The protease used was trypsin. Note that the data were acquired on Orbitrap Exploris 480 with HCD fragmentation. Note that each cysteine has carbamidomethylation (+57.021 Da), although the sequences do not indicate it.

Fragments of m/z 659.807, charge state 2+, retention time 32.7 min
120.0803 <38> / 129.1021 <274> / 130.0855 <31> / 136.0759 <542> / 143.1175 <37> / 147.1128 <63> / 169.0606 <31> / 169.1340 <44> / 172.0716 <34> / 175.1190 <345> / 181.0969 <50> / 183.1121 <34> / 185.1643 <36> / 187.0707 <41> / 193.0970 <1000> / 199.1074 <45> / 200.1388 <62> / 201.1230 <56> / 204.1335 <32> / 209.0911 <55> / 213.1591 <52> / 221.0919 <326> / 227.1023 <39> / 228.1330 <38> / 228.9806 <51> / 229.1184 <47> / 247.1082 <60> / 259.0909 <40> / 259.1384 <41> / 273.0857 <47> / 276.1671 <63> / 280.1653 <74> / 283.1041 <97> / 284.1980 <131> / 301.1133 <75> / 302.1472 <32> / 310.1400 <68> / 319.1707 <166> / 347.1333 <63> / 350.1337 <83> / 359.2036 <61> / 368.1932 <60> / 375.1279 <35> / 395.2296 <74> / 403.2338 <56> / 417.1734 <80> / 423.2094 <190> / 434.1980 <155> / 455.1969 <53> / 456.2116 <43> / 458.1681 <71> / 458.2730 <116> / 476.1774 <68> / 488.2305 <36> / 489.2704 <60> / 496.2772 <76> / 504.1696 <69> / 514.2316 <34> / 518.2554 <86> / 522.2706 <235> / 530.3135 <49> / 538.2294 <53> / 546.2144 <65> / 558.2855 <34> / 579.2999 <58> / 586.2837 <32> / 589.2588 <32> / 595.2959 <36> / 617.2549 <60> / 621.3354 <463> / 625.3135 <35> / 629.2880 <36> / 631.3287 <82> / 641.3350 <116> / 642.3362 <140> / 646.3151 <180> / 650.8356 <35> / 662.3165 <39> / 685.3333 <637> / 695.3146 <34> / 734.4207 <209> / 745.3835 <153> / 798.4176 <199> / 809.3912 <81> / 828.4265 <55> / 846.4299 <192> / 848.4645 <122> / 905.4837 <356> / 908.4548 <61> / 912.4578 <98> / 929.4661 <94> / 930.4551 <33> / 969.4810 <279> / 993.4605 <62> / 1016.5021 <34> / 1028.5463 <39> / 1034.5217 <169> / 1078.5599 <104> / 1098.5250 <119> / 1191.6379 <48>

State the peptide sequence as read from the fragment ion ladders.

Since the precursor at m/z 659.807 has charge 2+, its neutral mass is 1317.599 Da.

y ladder as read from the C-terminus, with water plus a proton (19.018) as the base:
y1 175.1190: +156.1012 = R
y2 276.1671: +101.0481 = T
y4 522.2706: +246.1035 = a gap that may be M(+15.99) + V (this step gives no order)
y5 685.3333: +163.0627 = Y
y6 798.4176: +113.0843 = L/I
y7 912.4578: +114.0402 = N
y8 969.4810: +57.0232 = G
y9 1098.5250: +129.0440 = E
Last y ion to whole peptide (MH+): 220.08 = a gap that may be G + Y (this step gives no order)

b series, N-terminal residue first, counted from a proton (1.007):
b2 221.0919: +220.0846 = a gap that may be G + Y (this step gives no order)
b3 350.1337: +129.0418 = E

These singly charged ions give only part of the sequence: [gap 220.0846]EGNLY[gap 246.1035]TR. Leu and Ile weigh the same, so both are written L.

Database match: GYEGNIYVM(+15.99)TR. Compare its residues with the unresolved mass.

The gap of 220.0846 is GY, calculated 220.085.
The gap of 246.1035 is VM(+15.99), calculated 246.104.
Calculated mass 1317.602 Da; observed 1317.599 Da.

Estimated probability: 99%
Annotated peaks: 136.0759 Imm-Y | 175.1190 y1 | 193.0970 a2 | 221.0919 b2 | 259.1384 y2-NH3 | 276.1671 y2 | 283.1041 int EGN-H2O | 301.1133 int EGN | 350.1337 b3 | 359.2036 y3-CH4SO | 458.2730 y4-CH4SO | 504.1696 b5-NH3 | 522.2706 y4 | 617.2549 b6-NH3 | 621.3354 y5-CH4SO | 685.3333 y5 | 734.4207 y6-CH4SO | 798.4176 y6 | 848.4645 y7-CH4SO | 905.4837 y8-CH4SO | 912.4578 y7 | 969.4810 y8 | 1034.5217 y9-CH4SO | 1098.5250 y9